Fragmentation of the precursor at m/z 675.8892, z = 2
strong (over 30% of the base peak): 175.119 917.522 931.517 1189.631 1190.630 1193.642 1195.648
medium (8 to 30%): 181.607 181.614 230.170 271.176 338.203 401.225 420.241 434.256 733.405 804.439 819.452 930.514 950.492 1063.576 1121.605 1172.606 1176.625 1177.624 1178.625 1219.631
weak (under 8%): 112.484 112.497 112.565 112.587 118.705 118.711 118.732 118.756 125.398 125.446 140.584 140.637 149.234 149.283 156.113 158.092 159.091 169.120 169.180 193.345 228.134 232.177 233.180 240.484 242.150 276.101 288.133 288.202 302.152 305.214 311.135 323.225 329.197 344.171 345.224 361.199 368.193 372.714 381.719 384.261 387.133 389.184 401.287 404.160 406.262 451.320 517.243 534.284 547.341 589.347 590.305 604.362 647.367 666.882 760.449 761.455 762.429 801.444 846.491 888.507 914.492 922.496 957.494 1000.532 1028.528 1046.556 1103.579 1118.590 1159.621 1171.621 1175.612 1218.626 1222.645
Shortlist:
1. (tmtpro)-EIQSGMLLR | 99%
Modifications: a TMTpro tag on the N-terminus
Molecular formula: C52[13C]7H104N14[15N]2O17S
Calculated mass: 1349.7662 Da
Share of listed intensity explained: 26%
Bonds covered: 7 of 8
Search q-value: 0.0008
Species: Homo sapiens
Measured neutral mass: 1349.764 Da
Residues the ladder does not order: Q3-S4
Matched peaks: y1 at 175.12 | y8 at 917.52 | b6 at 950.49 | b5 at 819.45 | b1 at 434.26 | y2-NH3 at 271.18 | y7 at 804.44 | b7 at 1063.58 | y1-NH3 at 158.09 | b2 at 547.34 | b7-NH3 at 1046.56 | y5 at 589.35 | a6 at 922.50 | parent-H2O++ at 666.88 | int. SGM at 276.10 | y3-NH3 at 384.26 | whole tag at 305.21 | b4 at 762.43 | a1 at 406.26 | b5-H2O at 801.44 | y3 at 401.29 | y2 at 288.20 | int. GML at 302.15 | int. SGML at 389.18 | int. QSGM at 404.16

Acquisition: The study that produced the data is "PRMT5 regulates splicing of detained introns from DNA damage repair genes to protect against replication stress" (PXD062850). In terms of species, the sample is from Homo sapiens. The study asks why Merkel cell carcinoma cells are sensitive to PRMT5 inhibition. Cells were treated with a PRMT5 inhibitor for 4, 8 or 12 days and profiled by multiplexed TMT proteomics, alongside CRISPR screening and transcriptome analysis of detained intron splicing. The sample: material: Merkel cell carcinoma cells. Proteins were digested with trypsin. Run on Orbitrap Eclipse, fragmented with HCD.